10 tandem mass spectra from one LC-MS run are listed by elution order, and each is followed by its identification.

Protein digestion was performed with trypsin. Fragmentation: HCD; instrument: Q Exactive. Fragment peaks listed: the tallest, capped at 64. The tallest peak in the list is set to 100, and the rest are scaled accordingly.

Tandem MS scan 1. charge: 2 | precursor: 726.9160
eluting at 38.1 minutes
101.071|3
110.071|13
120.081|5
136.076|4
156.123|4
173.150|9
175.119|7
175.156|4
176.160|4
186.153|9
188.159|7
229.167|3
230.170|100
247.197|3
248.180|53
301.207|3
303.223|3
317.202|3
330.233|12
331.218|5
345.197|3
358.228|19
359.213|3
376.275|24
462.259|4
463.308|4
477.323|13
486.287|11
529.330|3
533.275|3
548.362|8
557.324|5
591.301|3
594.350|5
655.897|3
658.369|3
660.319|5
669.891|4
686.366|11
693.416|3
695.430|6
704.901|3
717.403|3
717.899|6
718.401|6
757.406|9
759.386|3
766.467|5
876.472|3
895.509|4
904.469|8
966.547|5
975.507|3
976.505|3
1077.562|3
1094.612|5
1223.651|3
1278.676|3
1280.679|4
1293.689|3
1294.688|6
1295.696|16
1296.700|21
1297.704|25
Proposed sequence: (+229.16)-QQAEAFATK(+229.16) with an M+1 precursor (confident)
Annotation: 230.170 [cleaved tag] | 376.275 [y1] | 358.228 [b1] | 477.323 [y2] | 330.233 [a1] | 486.287 [b2] | 686.366 [b4] | 757.406 [b5] | 548.362 [y3] | 904.469 [b6] | 718.401 [p-NH3 2+ isotope] | 695.430 [y4] | 717.899 [p-NH3 2+] | 766.467 [y5] | 557.324 [b3] | 966.547 [y7] | 1094.612 [y8] | 120.081 [imm. F] | 895.509 [y6] | 658.369 [a4] | 976.505 [b7 isotope] | 101.071 [imm. Q] | 529.330 [a3] | 975.507 [b7] | 876.472 [a6]

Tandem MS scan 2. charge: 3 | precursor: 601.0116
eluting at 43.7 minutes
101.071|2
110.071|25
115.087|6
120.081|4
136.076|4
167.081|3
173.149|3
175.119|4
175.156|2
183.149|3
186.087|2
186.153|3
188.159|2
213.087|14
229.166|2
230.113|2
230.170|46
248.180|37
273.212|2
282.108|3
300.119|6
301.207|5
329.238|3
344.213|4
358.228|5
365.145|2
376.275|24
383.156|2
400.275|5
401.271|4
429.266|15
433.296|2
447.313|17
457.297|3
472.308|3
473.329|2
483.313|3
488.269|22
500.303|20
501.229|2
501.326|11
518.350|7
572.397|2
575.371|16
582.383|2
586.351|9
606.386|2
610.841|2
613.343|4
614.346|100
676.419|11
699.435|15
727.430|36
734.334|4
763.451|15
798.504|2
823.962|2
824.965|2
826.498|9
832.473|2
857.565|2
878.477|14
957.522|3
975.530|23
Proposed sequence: (+229.16)-AGAANIVPN(+0.98)STGAAK(+229.16) (fairly confident)
Annotation: 614.346 [b5] | 230.170 [cleaved tag] | 727.430 [b6] | 376.275 [y1] | 975.530 [y8] | 488.269 [y8 2+] | 500.303 [b4] | 447.313 [y2] | 575.371 [y4] | 763.451 [y6] | 699.435 [a6] | 429.266 [b3] | 878.477 [y7] | 213.087 [int. PN(+0.98)] | 501.326 [y3-NH3] | 676.419 [y5] | 826.498 [b7] | 586.351 [a5] | 518.350 [y3] | 300.119 [int. PN(+0.98)S] | 301.207 [b1] | 358.228 [b2] | 401.271 [a3] | 957.522 [y8-H2O] | 282.108 [int. PN(+0.98)S-H2O] | 472.308 [a4] | 273.212 [a1] | 798.504 [a7] | 186.087 [int. AN] | 230.113 [int. TGA]

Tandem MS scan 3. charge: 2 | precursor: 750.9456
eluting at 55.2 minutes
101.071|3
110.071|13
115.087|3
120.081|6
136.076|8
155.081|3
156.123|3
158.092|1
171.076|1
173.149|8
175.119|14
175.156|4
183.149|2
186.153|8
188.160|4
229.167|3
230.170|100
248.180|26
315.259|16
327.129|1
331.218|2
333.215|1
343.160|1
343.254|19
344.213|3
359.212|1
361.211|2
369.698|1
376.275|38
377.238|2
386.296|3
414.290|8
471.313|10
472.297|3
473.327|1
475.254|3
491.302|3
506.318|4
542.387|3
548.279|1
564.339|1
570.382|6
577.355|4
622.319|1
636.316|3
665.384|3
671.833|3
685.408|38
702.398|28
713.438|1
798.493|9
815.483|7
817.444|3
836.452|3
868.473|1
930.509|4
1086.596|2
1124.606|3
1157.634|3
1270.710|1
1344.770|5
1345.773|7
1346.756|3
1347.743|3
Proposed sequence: (+229.16)-IAGVDIPNDK(+229.16) with an M+1 precursor (confident)
Annotation: 230.170 [cleaved tag] | 376.275 [y1] | 685.408 [b5] | 702.398 [y4] | 343.254 [b1] | 315.259 [a1] | 471.313 [b3] | 798.493 [b6] | 414.290 [b2] | 815.483 [y5] | 570.382 [b4] | 930.509 [y6] | 491.302 [y2] | 542.387 [a4] | 1157.634 [y9] | 386.296 [a2] | 1124.606 [b9] | 1086.596 [y8] | 343.160 [int. AGVD] | 327.129 [int. PND]

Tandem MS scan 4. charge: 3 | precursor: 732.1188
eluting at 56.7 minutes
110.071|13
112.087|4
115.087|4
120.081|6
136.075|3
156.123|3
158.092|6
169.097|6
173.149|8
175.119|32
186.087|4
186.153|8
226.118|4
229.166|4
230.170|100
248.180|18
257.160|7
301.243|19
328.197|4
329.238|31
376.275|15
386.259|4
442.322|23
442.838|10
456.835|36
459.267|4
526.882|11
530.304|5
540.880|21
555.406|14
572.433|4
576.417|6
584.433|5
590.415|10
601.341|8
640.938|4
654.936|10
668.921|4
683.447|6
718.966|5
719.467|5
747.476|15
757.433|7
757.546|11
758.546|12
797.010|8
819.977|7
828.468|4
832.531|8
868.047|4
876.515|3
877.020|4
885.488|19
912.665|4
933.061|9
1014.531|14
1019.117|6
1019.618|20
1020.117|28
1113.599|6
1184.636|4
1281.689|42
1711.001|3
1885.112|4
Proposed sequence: (+229.16)-VLLK(+229.16)PAVEGAGVAAGGAVR with an M+1 precursor (confident)
Annotation: 230.170 [cleaved tag] | 1281.689 [y15] | 456.835 [b4 2+] | 175.119 [y1] | 329.238 [b1] | 442.322 [b2] | 540.880 [b6 2+] | 301.243 [a1] | 885.488 [y11] | 747.476 [b11 2+] | 555.406 [b3] | 1014.531 [y12] | 654.936 [b8 2+] | 590.415 [b7 2+] | 933.061 [y18 2+] | 797.010 [b12 2+] | 601.341 [y7] | 832.531 [b13 2+] | 757.433 [y9] | 819.977 [y16 2+] | 257.160 [y2-NH3] | 1113.599 [y13] | 683.447 [b9 2+] | 158.092 [y1-NH3] | 169.097 [int. PA] | 530.304 [y6] | 584.433 [int. LLK(+229.16)] | 719.467 [b10 2+ isotope] | 718.966 [b10 2+] | 877.020 [y17 2+ isotope] | 186.087 [int. GAG] | 328.197 [y3-NH3] | 1184.636 [y14] | 912.665 [b4] | 868.047 [b14 2+] | 828.468 [y10] | 459.267 [y5] | 112.087 [imm. R-NH3] | 876.515 [y17 2+]

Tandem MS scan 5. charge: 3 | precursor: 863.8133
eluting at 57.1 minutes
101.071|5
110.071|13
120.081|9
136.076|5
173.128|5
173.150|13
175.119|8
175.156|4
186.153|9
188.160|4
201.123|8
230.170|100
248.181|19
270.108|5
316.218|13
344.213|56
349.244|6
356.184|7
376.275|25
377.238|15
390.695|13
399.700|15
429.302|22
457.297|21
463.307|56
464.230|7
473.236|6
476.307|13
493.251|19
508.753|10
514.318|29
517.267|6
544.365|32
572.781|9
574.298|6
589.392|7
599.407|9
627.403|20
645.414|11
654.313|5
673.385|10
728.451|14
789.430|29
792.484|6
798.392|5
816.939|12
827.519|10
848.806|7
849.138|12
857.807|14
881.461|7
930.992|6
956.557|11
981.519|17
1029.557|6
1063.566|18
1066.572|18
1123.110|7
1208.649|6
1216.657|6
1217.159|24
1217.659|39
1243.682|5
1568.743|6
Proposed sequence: (+229.16)-NIGITVEGTEVTVTRPNDSK(+229.16) with an M+1 precursor (confident)
Annotation: 230.170 [cleaved tag] | 344.213 [b1] | 463.307 [y2] | 789.430 [y5] | 514.318 [b3] | 376.275 [y1] | 429.302 [a2] | 457.297 [b2] | 627.403 [b4] | 1066.572 [y18 2+] | 1063.566 [b18 2+] | 981.519 [y16 2+] | 857.807 [p-NH3 3+] | 728.451 [b5] | 316.218 [a1] | 816.939 [y13 2+] | 956.557 [b7] | 827.519 [b6] | 673.385 [y10 2+] | 599.407 [a4] | 201.123 [int. TV] | 1123.110 [y19 2+] | 881.461 [y14 2+] | 1029.557 [y7-NH3] | 930.992 [y15 2+] | 1243.682 [b10] | 173.128 [int. TV-CO]

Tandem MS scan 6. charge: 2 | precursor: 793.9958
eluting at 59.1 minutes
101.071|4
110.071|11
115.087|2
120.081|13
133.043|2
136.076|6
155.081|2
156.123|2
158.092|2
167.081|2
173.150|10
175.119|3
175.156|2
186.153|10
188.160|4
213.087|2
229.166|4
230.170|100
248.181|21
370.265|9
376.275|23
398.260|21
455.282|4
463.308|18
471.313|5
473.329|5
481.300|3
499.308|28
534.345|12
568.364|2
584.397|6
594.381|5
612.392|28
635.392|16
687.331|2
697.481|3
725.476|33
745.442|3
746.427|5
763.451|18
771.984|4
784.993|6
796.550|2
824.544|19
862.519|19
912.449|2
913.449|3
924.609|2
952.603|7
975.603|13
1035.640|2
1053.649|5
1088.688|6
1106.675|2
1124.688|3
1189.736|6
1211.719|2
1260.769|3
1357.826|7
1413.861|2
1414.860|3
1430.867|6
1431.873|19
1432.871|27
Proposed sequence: (+229.16)-PATLLVQTASK(+229.16) (confident)
Annotation: 230.170 [cleaved tag] | 725.476 [b5] | 612.392 [b4] | 499.308 [b3] | 376.275 [y1] | 398.260 [b2] | 862.519 [y6] | 824.544 [b6] | 763.451 [y5] | 463.308 [y2] | 635.392 [y4] | 975.603 [y7] | 534.345 [y3] | 370.265 [a2] | 952.603 [b7] | 784.993 [p-H2O 2+] | 1189.736 [y9] | 1088.688 [y8] | 584.397 [a4] | 1053.649 [b8] | 471.313 [a3] | 746.427 [y5-NH3] | 594.381 [b4-H2O] | 101.071 [imm. Q] | 697.481 [a5] | 481.300 [b3-H2O] | 1124.688 [b9] | 1260.769 [y10] | 745.442 [y5-H2O] | 1106.675 [b9-H2O] | 1211.719 [b10] | 924.609 [a7] | 796.550 [a6] | 1035.640 [b8-H2O]

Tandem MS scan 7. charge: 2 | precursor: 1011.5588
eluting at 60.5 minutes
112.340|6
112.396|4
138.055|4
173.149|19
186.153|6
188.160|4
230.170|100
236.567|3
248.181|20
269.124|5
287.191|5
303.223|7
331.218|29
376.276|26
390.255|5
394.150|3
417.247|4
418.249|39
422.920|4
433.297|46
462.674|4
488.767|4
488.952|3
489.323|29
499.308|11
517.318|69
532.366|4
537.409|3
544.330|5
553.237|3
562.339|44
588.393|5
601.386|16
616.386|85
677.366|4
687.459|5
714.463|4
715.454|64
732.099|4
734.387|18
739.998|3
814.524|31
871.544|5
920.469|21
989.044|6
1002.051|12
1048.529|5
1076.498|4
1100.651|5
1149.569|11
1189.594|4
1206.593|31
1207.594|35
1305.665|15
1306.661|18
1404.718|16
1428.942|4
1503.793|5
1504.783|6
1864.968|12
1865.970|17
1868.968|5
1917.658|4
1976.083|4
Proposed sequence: (+229.16)-TSVVVVGTQWGDEGK(+229.16) with an M+2 precursor (confident)
Annotation: 230.170 [cleaved tag] | 616.386 [b4] | 517.318 [b3] | 715.454 [b5] | 433.297 [y2] | 562.339 [y3] | 418.249 [b2] | 1207.594 [y9 isotope] | 1206.593 [y9] | 814.524 [b6] | 489.323 [a3] | 331.218 [b1] | 376.276 [y1] | 920.469 [y6] | 734.387 [y5] | 1306.661 [y10 isotope] | 1305.665 [y10] | 1002.051 [p-NH3 2+] | 499.308 [b3-H2O] | 1149.569 [y8] | 303.223 [a1] | 588.393 [a4] | 1100.651 [b9] | 544.330 [y3-H2O] | 1503.793 [y12] | 1048.529 [y7] | 390.255 [a2] | 687.459 [a5] | 871.544 [b7] | 677.366 [y4]

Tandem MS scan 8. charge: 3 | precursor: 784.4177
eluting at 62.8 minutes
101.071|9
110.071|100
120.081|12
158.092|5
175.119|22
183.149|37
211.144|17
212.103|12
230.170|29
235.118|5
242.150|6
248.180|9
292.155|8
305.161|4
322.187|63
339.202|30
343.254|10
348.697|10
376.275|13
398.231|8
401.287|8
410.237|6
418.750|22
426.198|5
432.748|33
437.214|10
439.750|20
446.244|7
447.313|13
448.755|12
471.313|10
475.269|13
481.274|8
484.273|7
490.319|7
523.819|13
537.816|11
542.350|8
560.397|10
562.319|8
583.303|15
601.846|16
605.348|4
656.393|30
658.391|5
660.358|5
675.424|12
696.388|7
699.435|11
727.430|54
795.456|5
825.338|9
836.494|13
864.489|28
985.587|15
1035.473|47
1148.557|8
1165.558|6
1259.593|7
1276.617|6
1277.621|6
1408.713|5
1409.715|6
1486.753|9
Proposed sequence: (+229.16)-LQANAHPIQLPIGSEDDFR with an M+1 precursor (confident)
Annotation: 110.071 [imm. H] | 322.187 [y2] | 727.430 [b5] | 1035.473 [y9] | 183.149 [int. PI-CO] | 432.748 [b6 2+] | 656.393 [b4] | 339.202 [int. PIQ] | 230.170 [cleaved tag] | 864.489 [b6] | 175.119 [y1] | 211.144 [int. PI] | 601.846 [b9 2+] | 836.494 [a6] | 120.081 [imm. F] | 699.435 [a5] | 537.816 [b8 2+] | 343.254 [b1] | 471.313 [b2] | 437.214 [y3] | 825.338 [y7] | 1486.753 [y13] | 101.071 [imm. Q] | 1148.557 [y10] | 542.350 [b3] | 481.274 [b7 2+] | 1259.593 [y11-NH3] | 1277.621 [y11 isotope] | 242.150 [int. IQ] | 1276.617 [y11] | 158.092 [y1-NH3] | 658.391 [b10 2+] | 235.118 [int. HP] | 305.161 [y2-NH3]

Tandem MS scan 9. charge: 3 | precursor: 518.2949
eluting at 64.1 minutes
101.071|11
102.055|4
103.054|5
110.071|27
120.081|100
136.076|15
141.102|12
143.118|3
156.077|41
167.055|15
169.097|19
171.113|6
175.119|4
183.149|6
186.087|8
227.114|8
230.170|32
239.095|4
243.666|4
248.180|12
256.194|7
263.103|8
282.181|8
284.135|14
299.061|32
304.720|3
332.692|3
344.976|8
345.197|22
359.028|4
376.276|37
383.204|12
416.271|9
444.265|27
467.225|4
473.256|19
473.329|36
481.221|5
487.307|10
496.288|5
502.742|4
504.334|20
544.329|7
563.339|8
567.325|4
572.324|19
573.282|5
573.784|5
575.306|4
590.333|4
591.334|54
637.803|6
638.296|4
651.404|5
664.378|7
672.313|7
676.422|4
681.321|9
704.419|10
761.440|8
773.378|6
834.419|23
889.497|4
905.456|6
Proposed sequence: (+229.16)-DVFIGQPAIVGAH (confident)
Annotation: 120.081 [imm. F] | 591.334 [b3] | 156.077 [y1] | 230.170 [cleaved tag] | 110.071 [imm. H] | 444.265 [b2] | 345.197 [b1] | 473.256 [y10-NH3 2+] | 169.097 [int. PA] | 284.135 [y3] | 141.102 [int. PA-CO] | 383.204 [y4] | 101.071 [imm. Q] | 704.419 [b4] | 416.271 [a2] | 282.181 [int. PAI] | 563.339 [a3] | 761.440 [b5] | 227.114 [y2] | 186.087 [int. GQ] | 664.378 [y7] | 171.113 [int. IG] | 496.288 [y5] | 889.497 [b6] | 676.422 [a4] | 567.325 [y6] | 332.692 [y7 2+] | 143.118 [int. IG-CO]

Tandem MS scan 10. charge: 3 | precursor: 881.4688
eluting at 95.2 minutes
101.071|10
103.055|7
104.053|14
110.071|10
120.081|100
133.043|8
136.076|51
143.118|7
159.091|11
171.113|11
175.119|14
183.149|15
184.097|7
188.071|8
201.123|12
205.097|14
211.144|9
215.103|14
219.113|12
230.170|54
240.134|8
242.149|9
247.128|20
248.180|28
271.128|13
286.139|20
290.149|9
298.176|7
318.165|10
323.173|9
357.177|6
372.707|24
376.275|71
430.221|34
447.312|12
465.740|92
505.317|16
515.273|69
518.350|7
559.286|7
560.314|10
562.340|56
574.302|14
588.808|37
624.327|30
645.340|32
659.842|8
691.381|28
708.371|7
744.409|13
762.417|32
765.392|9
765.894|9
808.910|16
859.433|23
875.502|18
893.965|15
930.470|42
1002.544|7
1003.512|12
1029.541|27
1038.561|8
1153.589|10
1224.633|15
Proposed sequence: (+229.16)-DSAAAVDAVFAAVADYLAEGEK(+229.16) with an M+1 precursor (confident)
Annotation: 120.081 [imm. F] | 376.275 [y1] | 562.340 [y3] | 230.170 [cleaved tag] | 136.076 [imm. Y] | 930.470 [b8] | 762.417 [y5] | 645.340 [b5] | 691.381 [y4] | 1029.541 [b9] | 372.707 [y5-H2O 2+] | 859.433 [b7] | 286.139 [int. AVD] | 875.502 [y6] | 505.317 [y2] | 1224.633 [y9] | 574.302 [b4] | 215.103 [int. VD] | 744.409 [b6] | 219.113 [int. FA] | 171.113 [int. AV] | 1153.589 [y8] | 242.149 [int. AAV] | 290.149 [int. FAA] | 1038.561 [y7] | 143.118 [int. AV-CO] | 357.177 [int. AAVD]